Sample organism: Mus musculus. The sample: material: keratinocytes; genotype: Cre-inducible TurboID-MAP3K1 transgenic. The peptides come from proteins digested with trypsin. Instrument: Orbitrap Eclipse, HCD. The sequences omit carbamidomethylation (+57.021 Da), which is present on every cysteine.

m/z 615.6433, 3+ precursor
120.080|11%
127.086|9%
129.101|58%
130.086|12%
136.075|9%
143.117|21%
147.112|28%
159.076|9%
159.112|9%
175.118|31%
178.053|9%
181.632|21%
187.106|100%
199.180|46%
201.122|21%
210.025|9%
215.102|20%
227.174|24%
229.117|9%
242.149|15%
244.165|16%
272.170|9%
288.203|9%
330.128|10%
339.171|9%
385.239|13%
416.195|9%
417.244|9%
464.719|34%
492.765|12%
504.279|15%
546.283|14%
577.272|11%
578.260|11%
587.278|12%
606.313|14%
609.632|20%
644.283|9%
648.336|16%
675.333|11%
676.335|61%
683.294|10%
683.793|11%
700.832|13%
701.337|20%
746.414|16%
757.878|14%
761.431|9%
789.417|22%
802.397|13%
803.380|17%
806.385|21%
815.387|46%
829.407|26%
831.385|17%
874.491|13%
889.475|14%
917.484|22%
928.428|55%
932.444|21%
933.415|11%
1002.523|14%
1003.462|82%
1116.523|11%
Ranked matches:
* RFSEGVLQPPSQDQEK [fairly confident, 90%]
Monoisotopic mass: 1843.9064 Da
Precursor mass error: +0.9 ppm
Intensity explained: 36%
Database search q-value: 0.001
From protein: 182 kDa tankyrase-1-binding protein (Tnks1bp1, P58871)
Species: Mus musculus
Measured neutral mass: 1843.908 Da
What each peak is:
ion	m/z
F immonium	120.080
y1-H2O	129.101
y1-NH3	130.086
y1	147.112
b3-H2O++	187.106
y7++	416.195
y8++	464.719
b5	577.272
precursor-H2O+++	609.632
b6	676.335
a7	761.431
b7	789.417
y7	831.385
b8	917.484
y8	928.428